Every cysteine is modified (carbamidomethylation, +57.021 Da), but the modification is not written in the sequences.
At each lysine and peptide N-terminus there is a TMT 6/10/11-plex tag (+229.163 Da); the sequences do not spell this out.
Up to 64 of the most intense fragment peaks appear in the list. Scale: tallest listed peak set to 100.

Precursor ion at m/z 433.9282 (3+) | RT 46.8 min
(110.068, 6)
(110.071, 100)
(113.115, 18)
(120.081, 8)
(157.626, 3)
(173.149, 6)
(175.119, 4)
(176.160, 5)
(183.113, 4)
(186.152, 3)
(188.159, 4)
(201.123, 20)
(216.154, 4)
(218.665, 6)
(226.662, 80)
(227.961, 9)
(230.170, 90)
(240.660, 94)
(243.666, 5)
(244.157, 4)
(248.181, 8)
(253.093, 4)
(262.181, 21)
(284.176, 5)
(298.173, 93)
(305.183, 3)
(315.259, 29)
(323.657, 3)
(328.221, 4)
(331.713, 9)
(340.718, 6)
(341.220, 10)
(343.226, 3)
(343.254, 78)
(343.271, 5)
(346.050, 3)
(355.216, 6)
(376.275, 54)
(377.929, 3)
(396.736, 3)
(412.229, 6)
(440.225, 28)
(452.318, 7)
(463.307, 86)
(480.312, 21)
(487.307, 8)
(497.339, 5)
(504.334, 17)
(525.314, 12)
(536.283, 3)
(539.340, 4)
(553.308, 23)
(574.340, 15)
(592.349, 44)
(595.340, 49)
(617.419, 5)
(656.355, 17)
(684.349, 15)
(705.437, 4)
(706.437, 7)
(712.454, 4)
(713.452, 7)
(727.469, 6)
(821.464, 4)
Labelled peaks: y1 +K at 376.275, y2 +S at 463.307, y3 +E at 592.349, y4 +L at 705.437, b1 +I at 343.254, b2 +H at 480.312, b2++ at 240.660, b3 +D at 595.340, b3++ at 298.173, y3-H2O at 574.340, a1 at 315.259, a2 at 452.318, HD internal at 253.093, immonium H at 110.071, cleaved tag at 230.170
Sequence: IHDLESK
P(correct): 0.99
Runners-up: -
Elemental formula: C52[13C]8H100N12[15N]2O17
Calculated mass: 1298.7600 Da
Precursor mass error: +2.1 ppm
From protein: Restin homolog (CLIP-190, Q9VJE5)
Taxon: Drosophila melanogaster

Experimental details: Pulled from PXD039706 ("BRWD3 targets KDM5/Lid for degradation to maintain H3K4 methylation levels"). Sampled organism(s): Drosophila melanogaster. Sample conditions: material: embryos; time: 18-24 h after egg laying; extract: anti-HA immunoprecipitation; mixed conditions: BRWD3-HA IP and Oregon-R control IP, 3 replicates each. The protein sample was treated with trypsin for digestion. Instrument: Orbitrap Fusion (fragmentation by HCD).